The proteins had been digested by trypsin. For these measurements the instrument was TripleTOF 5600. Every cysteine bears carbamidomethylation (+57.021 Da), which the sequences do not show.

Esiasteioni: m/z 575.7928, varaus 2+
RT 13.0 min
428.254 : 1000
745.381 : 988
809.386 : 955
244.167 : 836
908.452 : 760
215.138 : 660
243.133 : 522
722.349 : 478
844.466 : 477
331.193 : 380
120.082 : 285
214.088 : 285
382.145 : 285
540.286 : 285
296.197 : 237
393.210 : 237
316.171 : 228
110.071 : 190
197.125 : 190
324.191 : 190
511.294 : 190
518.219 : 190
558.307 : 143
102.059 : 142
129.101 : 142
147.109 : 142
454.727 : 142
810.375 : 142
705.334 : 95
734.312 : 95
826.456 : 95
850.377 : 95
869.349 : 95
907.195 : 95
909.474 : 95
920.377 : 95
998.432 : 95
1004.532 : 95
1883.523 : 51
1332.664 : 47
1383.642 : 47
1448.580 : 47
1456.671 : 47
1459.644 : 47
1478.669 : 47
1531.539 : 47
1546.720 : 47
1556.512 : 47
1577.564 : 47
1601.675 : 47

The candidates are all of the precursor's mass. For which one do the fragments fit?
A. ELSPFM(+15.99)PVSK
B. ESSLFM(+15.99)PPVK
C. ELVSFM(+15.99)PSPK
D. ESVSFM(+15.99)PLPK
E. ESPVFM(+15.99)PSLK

The answer is C, ELVSFM(+15.99)PSPK. Matches (b and y ions) = 3 for A, 0 for B, 8 for C, 1 for D and 0 for E.

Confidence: almost certain
Peak identities:
y2 244.167
y3 331.193
y4 428.254
y6 722.349
y7 809.386
y8 908.452
y8^2+ 454.727
b2 243.133
y1-18 129.101
y7-64 745.381
b3-18 324.191
b6-18 705.334
a2 215.138
internal SFM(+15.99) 382.145
immonium F 120.082